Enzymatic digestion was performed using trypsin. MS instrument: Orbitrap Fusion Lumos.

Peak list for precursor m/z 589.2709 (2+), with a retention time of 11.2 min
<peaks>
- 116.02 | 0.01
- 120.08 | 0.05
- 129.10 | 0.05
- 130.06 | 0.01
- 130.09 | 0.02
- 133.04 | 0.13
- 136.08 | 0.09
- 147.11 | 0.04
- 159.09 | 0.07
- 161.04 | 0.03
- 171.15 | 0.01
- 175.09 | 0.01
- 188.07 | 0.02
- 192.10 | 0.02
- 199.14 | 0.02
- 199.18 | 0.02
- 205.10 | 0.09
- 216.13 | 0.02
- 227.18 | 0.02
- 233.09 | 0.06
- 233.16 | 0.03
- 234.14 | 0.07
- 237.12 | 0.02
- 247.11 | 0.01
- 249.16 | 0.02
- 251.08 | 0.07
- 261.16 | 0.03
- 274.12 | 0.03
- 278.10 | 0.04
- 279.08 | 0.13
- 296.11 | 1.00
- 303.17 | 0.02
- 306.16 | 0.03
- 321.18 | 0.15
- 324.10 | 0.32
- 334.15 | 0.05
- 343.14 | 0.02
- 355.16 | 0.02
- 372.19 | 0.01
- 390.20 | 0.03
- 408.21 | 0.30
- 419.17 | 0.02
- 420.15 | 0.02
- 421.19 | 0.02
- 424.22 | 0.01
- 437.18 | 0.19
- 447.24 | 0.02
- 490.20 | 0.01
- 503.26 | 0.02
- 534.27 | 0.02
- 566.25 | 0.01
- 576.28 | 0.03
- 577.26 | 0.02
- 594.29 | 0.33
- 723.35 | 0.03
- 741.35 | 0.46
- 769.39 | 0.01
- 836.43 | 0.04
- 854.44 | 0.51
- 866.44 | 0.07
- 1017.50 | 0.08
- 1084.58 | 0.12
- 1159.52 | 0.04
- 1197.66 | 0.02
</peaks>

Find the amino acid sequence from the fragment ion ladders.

The precursor's neutral mass is 1176.527 Da, given m/z 589.2709 and charge 2+.

y series, C-terminal residue first, counted from water plus a proton (19.018):
y1 147.11: +128.09 = K
y2 234.14: +87.03 = S
y3 321.18: +87.04 = S
y4 408.21: +87.03 = S
y5 594.29: +186.08 = W
y6 741.35: +147.06 = F
y7 854.44: +113.09 = L/I
y8 1017.50: +163.06 = Y
Gap from the last y ion to MH+: 160.03 = C(+57.02)

b series (read from the N-terminus; start 1.007, a proton):
b2 324.10: +323.09 = a gap that fits C(+57.02) + Y (order open)
b3 437.18: +113.08 = L/I

Sequence matched: C[Carbamidomethyl]YLFWSSSK (theoretical mass 1176.527 Da). The masses do not tell L from I, so that choice is not read from the ladders.

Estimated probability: 99%
Labelled peaks: {"immonium F": 120.08, "y1-H2O": 129.10, "y1-NH3": 130.09, "a1": 133.04, "immonium Y": 136.08, "y1": 147.11, "immonium W": 159.09, "y2-H2O": 216.13, "LF-CO internal": 233.16, "y2": 234.14, "LF internal": 261.16, "WS internal": 274.12, "a2": 296.11, "y3-H2O": 303.17, "FW-CO internal": 306.16, "y3": 321.18, "b2": 324.10, "FW internal": 334.15, "y4-H2O": 390.20, "y4": 408.21, "b3-H2O": 419.17, "FWS internal": 421.19, "YLF internal": 424.22, "b3": 437.18, "LFW internal": 447.24, "LFWS internal": 534.27, "b4-H2O": 566.25, "y5-H2O": 576.28, "y5-NH3": 577.26, "y5": 594.29, "y6-H2O": 723.35, "y6": 741.35, "y7-H2O": 836.43, "y7": 854.44, "y8": 1017.50}